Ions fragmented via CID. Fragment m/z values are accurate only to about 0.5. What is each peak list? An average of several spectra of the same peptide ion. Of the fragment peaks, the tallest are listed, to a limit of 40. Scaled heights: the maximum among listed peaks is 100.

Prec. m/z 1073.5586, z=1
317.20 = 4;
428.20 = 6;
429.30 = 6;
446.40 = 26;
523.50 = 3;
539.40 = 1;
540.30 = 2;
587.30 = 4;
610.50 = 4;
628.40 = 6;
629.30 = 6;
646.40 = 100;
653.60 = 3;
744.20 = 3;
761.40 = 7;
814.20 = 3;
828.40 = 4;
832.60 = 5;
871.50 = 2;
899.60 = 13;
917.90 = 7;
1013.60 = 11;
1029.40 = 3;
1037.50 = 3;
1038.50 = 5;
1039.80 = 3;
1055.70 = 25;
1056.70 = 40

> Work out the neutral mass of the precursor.
With 1.00728 as the proton mass, (m/z − 1.00728) × 1 = 1072.551 Da.

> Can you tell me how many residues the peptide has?
The peptide has 10 residues.

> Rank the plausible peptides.
IKADAEEAAR (near certain)

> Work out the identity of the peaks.
646.40 y6
1056.70 precursor-NH3
446.40 y4
1055.70 precursor-H2O
899.60 b9
761.40 y7

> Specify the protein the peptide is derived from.
Glycine--tRNA ligase beta subunit (glyS, P00961), residues 226 to 235.

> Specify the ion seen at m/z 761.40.
The m/z 761.40 peak is y7, meaning the last 7 residues (DAEEAAR), charge 1+.